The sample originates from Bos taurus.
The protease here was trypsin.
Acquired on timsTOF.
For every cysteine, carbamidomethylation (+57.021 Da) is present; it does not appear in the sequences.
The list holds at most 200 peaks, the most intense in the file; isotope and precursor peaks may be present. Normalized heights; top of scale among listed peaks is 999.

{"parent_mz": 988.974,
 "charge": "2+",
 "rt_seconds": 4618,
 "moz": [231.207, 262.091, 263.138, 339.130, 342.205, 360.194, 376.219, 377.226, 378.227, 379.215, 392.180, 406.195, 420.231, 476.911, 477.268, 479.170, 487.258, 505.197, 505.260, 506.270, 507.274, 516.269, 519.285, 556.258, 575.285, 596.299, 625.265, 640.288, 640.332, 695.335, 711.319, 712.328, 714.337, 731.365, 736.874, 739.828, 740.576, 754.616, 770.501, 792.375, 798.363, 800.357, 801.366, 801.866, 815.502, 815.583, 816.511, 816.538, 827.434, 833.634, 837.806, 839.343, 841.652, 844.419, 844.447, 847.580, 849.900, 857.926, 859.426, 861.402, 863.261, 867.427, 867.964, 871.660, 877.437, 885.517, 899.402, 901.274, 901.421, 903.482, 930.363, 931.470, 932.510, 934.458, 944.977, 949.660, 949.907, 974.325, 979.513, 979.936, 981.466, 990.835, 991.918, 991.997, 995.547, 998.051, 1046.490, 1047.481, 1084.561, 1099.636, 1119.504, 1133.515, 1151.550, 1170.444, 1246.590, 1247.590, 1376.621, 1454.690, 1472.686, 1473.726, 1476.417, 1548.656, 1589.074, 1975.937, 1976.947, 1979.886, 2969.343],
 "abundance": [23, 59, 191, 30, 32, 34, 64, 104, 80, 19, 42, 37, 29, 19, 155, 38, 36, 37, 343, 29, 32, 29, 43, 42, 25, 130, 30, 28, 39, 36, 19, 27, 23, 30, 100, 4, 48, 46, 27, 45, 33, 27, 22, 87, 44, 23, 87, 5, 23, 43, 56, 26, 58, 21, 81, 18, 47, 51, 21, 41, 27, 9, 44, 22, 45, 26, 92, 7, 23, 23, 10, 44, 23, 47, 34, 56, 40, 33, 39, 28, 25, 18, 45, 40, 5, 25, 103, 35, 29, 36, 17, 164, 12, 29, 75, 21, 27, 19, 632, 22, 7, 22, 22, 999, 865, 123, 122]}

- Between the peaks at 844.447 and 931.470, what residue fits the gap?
  A difference of 87.023 is observed; it matches serine (S), residue mass 87.032.

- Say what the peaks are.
  - y5+, 596.299
- y6+, 711.319
- y7+, 798.363
- y8+, 899.402
- y9+, 1046.490
- y10+, 1133.515
- y11+, 1246.590
- y13+, 1472.686
- y15++, 857.926
- b2+, 263.138
- b3+, 376.219
- b4+, 505.260
- b6+, 731.365
- b7+, 844.447
- b8+, 931.470
- y13-H2O+, 1454.690
- y14-H2O++, 792.375
- b4-H2O+, 487.258
- a4+, 477.268
- a8+, 903.482
- prec+, 1976.947
- y11+ isotope, 1247.590

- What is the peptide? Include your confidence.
  YVLEPEISFTSDNSFTK
Match probability: 99%
Alternative assignments: none close

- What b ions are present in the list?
  b2, b3, b4, b6, b7 and b8.

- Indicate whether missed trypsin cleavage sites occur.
  No missed cleavages.

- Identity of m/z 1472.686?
  The ion y13+ accounts for m/z 1472.686: the last 13 residues (PEISFTSDNSFTK), charge 1+.

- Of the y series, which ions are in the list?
  y5, y6, y7, y8, y9, y10, y11, y13 and y15.